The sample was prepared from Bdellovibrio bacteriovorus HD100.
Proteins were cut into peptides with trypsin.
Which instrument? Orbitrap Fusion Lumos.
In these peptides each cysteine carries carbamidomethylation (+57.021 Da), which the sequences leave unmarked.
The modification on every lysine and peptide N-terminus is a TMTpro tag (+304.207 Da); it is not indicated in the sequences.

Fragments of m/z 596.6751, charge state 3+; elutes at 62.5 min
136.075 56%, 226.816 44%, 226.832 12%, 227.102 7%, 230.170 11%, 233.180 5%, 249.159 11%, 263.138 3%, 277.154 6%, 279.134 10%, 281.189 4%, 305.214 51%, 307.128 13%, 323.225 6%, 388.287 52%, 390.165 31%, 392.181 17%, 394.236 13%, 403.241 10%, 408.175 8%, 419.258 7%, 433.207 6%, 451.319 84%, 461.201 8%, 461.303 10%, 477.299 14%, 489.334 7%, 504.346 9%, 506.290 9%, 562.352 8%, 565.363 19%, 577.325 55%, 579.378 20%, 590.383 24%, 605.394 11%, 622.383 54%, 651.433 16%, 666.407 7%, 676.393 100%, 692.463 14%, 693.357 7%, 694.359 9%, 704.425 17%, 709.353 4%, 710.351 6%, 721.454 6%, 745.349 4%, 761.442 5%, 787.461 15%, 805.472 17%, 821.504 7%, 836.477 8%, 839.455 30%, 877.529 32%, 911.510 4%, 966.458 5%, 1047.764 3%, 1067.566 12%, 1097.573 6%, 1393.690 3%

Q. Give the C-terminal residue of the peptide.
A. Lysine (K)

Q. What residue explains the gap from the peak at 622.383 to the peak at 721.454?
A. For a gap of 99.071, the match is valine (V), with residue mass 99.068.

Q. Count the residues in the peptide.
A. It has 11 residues.

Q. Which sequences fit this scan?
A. NSAVYLDVGNK - 0.99

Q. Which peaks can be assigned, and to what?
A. 136.075 (Y immonium), 249.159 (internal-YL-CO), 263.138 (internal-VY), 277.154 (internal-YL), 305.214 (whole tag), 392.181 (internal-YLD), 419.258 (b1), 451.319 (y1), 506.290 (b2), 565.363 (y2), 577.325 (b3), 622.383 (y3), 676.393 (b4), 704.425 (y4-NH3), 721.454 (y4), 836.477 (y5), 839.455 (b5), 1067.566 (b7)

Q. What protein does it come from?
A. Probable Enterochelin esterase (Bd1622, Q6MMK6), residues 278 to 288.

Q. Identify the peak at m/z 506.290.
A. The signal at m/z 506.290 corresponds to b2, namely the first 2 residues (NS), charge 1+.

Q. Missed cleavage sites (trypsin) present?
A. Zero missed sites.